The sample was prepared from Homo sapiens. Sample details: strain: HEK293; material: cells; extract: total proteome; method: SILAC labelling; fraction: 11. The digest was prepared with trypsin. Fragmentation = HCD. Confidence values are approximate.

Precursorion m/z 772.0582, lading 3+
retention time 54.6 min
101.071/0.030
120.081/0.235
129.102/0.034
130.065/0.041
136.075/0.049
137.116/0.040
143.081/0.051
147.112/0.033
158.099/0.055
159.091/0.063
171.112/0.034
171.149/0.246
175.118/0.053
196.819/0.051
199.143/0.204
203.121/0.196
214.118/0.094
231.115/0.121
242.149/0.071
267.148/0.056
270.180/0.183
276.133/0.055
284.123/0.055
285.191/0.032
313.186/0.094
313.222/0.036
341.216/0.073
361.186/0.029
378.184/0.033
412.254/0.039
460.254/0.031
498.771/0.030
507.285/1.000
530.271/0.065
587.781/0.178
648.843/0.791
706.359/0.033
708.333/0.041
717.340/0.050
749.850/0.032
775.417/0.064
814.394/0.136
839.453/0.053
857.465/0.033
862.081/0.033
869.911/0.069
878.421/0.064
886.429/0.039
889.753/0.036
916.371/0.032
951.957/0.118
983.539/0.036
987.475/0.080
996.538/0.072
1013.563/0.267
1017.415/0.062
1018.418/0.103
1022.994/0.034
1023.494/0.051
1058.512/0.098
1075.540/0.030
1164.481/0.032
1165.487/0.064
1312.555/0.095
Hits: {"VVAAAFQSEDPADPC(cam)ALLQRR": "high"}
Elemental formula: C99H160N30O32S | Calculated mass: 2313.1536 Da | Intensity explained: 70% | Cleavages seen: 10 of 20 | From protein: ATP-dependent RNA helicase DDX51 (DDX51, Q8N8A6) | Location: 388-408 | Organism: Homo sapiens | Residues the ladder does not order: S8-E9, P11-D13, P14-R20
Assignments: Imm-Q = 101.071 | Imm-F = 120.081 | int AA = 143.081 | int VA = 171.112 | a2+ = 171.149 | y1+ = 175.118 | b2+ = 199.143 | int AAA = 214.118 | int LQ = 242.149 | b3+ = 270.180 | int FQ = 276.133 | int DPA = 284.123 | int VAAA = 313.186 | a4+ = 313.222 | b4+ = 341.216 | int AAAF = 361.186 | b5+ = 412.254 | y8-NH3++ = 498.771 | y8++ = 507.285 | y11++ = 648.843 | y12++ = 706.359 | y14++ = 814.394 | y15-NH3++ = 869.911 | y15++ = 878.421 | b9-NH3+ = 886.429 | y16++ = 951.957 | y17++ = 987.475 | y8-NH3+ = 996.538 | y8+ = 1013.563 | y18++ = 1022.994 | y18++ 13C = 1023.494 | y19++ = 1058.512